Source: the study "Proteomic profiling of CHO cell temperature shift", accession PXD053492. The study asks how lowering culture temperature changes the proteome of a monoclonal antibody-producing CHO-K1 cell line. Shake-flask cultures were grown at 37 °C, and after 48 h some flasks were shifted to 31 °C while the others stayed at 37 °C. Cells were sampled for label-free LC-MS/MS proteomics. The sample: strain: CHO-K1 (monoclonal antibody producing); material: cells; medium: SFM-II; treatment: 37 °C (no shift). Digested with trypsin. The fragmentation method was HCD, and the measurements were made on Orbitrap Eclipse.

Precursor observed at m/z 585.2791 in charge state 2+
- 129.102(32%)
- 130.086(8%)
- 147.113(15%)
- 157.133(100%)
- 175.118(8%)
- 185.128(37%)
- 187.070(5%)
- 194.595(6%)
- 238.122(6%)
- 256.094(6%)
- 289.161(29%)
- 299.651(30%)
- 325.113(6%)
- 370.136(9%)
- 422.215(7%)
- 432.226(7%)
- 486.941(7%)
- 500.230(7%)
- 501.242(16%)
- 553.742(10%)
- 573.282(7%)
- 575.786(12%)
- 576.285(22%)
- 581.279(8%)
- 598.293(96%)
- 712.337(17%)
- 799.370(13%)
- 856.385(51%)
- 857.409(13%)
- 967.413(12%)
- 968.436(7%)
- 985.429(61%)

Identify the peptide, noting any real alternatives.
AIEGSNPPDNR
Estimated confidence: 99%

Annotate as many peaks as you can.
157.133 a2; 598.293 y5; 985.429 y9; 856.385 y8; 185.128 b2; 299.651 y5++; 289.161 y2; 712.337 y6; 501.242 y4; 799.370 y7; 967.413 y9-H2O; 175.118 y1; 187.070 internal EG

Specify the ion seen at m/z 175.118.
It is y1 at m/z 175.118: the last residue (R), charge 1+.

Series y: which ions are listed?
y1, y2, y4, y5, y6, y7, y8 and y9.